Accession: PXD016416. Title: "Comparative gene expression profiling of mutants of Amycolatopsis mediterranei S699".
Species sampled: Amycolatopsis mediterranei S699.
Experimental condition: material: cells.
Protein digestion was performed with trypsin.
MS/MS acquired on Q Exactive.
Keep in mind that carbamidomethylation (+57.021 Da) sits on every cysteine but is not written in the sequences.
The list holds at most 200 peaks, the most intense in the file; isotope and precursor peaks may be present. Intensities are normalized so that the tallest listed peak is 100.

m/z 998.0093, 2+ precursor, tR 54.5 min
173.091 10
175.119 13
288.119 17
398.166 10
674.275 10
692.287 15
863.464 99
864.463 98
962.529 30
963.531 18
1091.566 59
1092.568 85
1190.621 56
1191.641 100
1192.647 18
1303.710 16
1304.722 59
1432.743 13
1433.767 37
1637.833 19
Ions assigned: b2+ = 173.091 | y1+ = 175.119 | b3+ = 288.119 | b5-H2O+ = 398.166 | b7-H2O+ = 674.275 | b7+ = 692.287 | y7+ = 863.464 | y7+ iso1 = 864.463 | y8+ = 962.529 | y8+ iso1 = 963.531 | y9+ = 1091.566 | y10+ = 1190.621 | y11+ = 1303.710 | y12+ = 1432.743
Peptide candidates:
- TADAGFEIVEVPITFTER: 99%
Modifications: none
Formula: C90H139N21O30
Calculated mass: 1993.9997 Da
Mass error: +2.2 ppm
Matched intensity: 59%
Protein: Dolichol-phosphate mannosyltransferase (RAM_24085, A0A9R0NZ64)
Location: 200-217
Protein's organism: Amycolatopsis mediterranei
Neutral mass: 1994.004 Da
Order taken from the database: T1-A2, A4-F6, P12-E17